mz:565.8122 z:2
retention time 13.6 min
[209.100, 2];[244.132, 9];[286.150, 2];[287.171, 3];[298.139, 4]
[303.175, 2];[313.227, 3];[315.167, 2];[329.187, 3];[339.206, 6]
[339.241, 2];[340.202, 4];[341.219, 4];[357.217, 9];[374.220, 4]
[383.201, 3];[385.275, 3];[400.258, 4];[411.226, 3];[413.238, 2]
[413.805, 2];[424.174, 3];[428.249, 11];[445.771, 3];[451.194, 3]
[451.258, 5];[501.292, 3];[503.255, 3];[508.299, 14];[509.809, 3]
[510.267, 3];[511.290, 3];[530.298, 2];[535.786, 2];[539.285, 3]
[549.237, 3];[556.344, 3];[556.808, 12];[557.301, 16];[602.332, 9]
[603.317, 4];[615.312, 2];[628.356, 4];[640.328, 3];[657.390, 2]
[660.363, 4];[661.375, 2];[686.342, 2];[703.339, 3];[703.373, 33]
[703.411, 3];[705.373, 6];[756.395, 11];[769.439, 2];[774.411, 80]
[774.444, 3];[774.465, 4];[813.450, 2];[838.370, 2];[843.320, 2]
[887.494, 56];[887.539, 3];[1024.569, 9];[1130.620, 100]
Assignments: 303.175: y2, 374.220: y3, 503.255: y4, 602.332: y5, 703.373: y6, 774.411: y7, 887.494: y8, 508.299: y9^2, 244.132: b2, 357.217: b3, 428.249: b4, 628.356: b6, 286.150: y2-NH3, 686.342: y6-NH3, 756.395: y7-H2O, 339.206: b3-H2O, 411.226: b4-NH3, 511.290: b5-H2O, 400.258: a4, 556.808: prec-H2O^2, 557.301: prec-NH3^2, 1130.620: prec
Best candidate: DKLATVEAQR, probability 0.99
Theoretical neutral mass: 1129.6091 Da
Intensity explained: 76%
Species: Brucella abortus
Measured neutral mass: 1129.610 Da
Residues whose order the peaks leave open: Q9-R10

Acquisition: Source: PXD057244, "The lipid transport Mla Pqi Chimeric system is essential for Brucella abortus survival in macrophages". The sample material stems from Brucella abortus. The sample: material: cell lysate; extract: Strep-tag affinity pull-down of MpcA (MagStrep XT beads). The peptides result from digestion with trypsin. Run on timsTOF Pro.